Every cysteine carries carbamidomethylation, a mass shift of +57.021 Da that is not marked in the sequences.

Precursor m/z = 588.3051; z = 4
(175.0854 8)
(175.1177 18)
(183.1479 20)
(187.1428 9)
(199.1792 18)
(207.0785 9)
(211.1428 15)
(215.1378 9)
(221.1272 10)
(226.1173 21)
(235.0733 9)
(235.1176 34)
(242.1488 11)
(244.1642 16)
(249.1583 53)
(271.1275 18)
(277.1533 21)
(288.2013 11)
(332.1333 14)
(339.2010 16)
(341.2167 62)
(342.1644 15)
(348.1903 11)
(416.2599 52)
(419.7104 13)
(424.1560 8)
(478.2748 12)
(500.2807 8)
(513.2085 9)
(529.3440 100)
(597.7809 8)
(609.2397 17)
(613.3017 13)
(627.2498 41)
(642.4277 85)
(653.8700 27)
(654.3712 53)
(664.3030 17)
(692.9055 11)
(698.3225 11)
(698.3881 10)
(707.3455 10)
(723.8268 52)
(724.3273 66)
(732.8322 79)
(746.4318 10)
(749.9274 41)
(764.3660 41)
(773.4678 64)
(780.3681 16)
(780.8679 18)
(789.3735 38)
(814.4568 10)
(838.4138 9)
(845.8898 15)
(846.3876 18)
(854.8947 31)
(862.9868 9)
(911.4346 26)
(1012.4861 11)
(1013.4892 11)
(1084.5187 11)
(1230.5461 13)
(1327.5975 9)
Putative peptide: HPDYNPQNIRNDIMLLQLR 99%
PTMs: none | Chemical formula: C102H164N32O30S | Calculated monoisotopic mass: 2349.2012 Da | Precursor error: -4.2 ppm | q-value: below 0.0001 | Observed mass: 2349.191 Da
Interpreted peaks:
175.1177  y1
288.2013  y2
416.2599  y3
529.3440  y4
642.4277  y5
773.4678  y6
692.9055  y11 2+
749.9274  y12 2+
235.1176  b2
513.2085  b4
627.2498  b5
732.8322  b12 2+
789.3735  b13 2+
854.8947  b14 2+
911.4346  b15 2+
332.1333  b3-H2O
609.2397  b5-H2O
723.8268  b12-H2O 2+
780.3681  b13-H2O 2+
780.8679  b13-NH3 2+
845.8898  b14-H2O 2+
846.3876  b14-NH3 2+
226.1173  PQ internal
242.1488  LQ internal
724.3273  b12-H2O 2+ 13C

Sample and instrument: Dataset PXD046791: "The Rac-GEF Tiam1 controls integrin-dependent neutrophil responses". Material from Mus musculus was analysed. Protein cleavage by trypsin. The peptide ions were fragmented by HCD; the mass spectrometer was Orbitrap Fusion Lumos.